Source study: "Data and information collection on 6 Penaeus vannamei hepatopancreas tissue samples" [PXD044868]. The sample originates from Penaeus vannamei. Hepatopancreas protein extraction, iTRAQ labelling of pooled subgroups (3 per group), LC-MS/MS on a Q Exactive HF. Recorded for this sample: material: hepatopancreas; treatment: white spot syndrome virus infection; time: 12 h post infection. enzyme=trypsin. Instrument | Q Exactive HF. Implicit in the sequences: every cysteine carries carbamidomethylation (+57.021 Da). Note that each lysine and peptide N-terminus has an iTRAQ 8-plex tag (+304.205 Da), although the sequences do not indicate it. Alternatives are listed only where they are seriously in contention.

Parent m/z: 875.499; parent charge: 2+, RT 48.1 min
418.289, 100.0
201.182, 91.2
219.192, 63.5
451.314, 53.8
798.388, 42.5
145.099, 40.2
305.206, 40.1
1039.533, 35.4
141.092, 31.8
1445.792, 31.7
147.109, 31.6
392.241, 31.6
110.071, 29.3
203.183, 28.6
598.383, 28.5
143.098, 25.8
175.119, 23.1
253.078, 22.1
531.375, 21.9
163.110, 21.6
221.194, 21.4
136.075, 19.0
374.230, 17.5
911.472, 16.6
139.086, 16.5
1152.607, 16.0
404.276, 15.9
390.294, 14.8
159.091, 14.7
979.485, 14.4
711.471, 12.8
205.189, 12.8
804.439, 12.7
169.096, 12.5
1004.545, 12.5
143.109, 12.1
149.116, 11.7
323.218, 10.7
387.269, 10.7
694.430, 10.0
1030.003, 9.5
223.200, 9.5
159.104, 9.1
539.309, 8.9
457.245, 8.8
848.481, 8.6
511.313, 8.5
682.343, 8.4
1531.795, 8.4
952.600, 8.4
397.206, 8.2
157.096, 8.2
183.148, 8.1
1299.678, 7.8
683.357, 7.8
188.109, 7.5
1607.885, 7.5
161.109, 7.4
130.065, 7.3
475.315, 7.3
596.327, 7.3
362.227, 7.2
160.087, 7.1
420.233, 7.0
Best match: SFGSDLQIFK [very high, 99%]
PTMs: only the fixed ones | Molecular formula: C67[13C]14H128N18[15N]2O22 | Calculated mass: 1748.9922 Da | Bond coverage: 9 of 9 | Organism: Penaeus vannamei | Neutral mass: 1748.983 Da
Fragment ions: 392.241 [b1], 451.314 [y1], 511.313 [a2], 539.309 [b2], 596.327 [b3], 598.383 [y2], 683.357 [b4], 694.430 [y3-NH3], 711.471 [y3], 798.388 [b5], 911.472 [b6], 952.600 [y5], 1039.533 [b7], 1152.607 [b8], 1299.678 [b9]